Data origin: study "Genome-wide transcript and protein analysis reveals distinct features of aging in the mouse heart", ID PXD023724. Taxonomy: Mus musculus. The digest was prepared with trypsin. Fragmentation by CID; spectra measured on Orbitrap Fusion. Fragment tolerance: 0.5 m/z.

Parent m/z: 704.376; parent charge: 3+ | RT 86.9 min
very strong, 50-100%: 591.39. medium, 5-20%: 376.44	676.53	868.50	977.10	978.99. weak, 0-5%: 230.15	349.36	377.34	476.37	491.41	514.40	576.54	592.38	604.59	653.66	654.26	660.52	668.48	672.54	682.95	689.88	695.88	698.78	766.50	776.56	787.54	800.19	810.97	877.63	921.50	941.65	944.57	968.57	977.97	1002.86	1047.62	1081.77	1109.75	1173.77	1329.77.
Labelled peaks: no ion series assigned
Match: unassigned
Precursor neutral mass: 2110.106 Da